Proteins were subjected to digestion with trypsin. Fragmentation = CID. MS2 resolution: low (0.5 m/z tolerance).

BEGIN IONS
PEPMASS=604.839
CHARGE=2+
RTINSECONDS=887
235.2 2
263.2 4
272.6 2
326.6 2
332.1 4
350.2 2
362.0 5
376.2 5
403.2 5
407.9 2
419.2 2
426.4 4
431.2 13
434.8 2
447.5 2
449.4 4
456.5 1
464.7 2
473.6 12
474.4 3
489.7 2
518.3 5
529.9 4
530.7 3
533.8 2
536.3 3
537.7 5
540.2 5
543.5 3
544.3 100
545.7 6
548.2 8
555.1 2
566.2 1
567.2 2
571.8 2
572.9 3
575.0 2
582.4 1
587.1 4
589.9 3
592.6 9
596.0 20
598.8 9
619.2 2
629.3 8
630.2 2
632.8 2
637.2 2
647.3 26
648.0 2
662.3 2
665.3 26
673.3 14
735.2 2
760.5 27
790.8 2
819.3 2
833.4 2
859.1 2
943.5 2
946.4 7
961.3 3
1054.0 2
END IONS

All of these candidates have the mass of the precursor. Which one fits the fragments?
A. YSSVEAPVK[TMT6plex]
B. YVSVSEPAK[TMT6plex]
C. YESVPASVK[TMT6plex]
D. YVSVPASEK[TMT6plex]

B - YVSVSEPAK[TMT6plex].

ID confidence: 99%
Ion assignments: a2 at 235.2, b2 at 263.2, b3-H2O at 332.1, b3 at 350.2, y1 at 376.2, b4-H2O at 431.2, b4 at 449.4, y7^2 at 473.6, b5-H2O at 518.3, b5 at 536.3, y3 at 544.3, precursor-H2O^2 at 596.0, b6-H2O at 647.3, b6 at 665.3, y4 at 673.3, y5 at 760.5, y7 at 946.4